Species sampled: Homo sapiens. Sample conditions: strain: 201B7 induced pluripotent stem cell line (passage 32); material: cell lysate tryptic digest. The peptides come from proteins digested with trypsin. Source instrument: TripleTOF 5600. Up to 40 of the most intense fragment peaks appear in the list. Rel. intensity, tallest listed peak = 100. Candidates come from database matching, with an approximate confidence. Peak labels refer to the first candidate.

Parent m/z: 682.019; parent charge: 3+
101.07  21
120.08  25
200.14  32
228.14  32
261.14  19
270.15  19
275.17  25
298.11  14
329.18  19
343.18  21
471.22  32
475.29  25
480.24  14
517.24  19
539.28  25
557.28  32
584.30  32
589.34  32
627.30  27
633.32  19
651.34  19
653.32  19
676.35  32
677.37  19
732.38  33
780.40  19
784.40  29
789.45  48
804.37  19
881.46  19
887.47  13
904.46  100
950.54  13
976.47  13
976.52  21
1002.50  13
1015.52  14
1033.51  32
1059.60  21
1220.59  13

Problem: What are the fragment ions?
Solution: 275.17 y2, 475.29 y4, 589.34 y5, 676.35 y6, 789.45 y7, 904.46 y8, 1033.51 y9, 228.14 b2, 471.22 b4, 584.30 b5, 1015.52 y9-H2O, 200.14 a2

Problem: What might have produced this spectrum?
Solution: NLDQLLSNLEDLSNSIQK
Confidence: 99%
Alternative assignments: n/a

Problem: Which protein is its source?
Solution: Coiled-coil domain-containing protein 28B (CCDC28B, Q9BUN5), residues 168 to 185.

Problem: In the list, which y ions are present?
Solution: y2, y4, y5, y6, y7, y8 and y9.

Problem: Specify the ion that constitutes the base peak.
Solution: The ion y8 accounts for m/z 904.46: the last 8 residues (DLSNSIQK), charge 1+.

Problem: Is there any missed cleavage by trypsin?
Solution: None present.